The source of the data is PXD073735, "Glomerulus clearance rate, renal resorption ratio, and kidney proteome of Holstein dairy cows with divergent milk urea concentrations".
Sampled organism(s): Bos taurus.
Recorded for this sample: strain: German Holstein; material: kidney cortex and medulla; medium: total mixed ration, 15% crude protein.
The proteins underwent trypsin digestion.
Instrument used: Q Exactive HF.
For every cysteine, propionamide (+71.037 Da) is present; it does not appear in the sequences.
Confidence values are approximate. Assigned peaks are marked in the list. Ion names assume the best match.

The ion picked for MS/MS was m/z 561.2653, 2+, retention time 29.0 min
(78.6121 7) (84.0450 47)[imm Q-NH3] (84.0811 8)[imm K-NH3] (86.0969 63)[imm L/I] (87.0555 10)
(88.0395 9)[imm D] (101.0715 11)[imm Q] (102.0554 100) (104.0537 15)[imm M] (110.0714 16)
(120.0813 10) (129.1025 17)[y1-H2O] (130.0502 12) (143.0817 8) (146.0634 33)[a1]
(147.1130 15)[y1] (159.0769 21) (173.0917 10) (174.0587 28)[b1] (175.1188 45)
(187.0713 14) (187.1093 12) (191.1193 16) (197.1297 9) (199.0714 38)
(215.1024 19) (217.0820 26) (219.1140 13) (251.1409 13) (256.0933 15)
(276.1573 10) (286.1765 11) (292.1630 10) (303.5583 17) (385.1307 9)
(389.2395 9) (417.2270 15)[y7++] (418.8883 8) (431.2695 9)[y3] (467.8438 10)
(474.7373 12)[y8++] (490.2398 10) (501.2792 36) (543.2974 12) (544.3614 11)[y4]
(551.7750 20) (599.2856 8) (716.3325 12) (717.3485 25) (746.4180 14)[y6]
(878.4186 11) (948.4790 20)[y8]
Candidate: (+42.01)-MDSSDIQRK
ID confidence: 0.99
Runners-up: nothing close
Formula: C44H76N14O18S | Calculated mass: 1120.5183 Da | Matched intensity: 34% | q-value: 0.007 | Source protein: Kynurenine 3-monooxygenase (KMO, A0A3Q1M294) | Position in protein: 1-9 | Protein's organism: Bos taurus | Neutral mass: 1120.516 Da | Order taken from the database: S4-D5, Q7-R8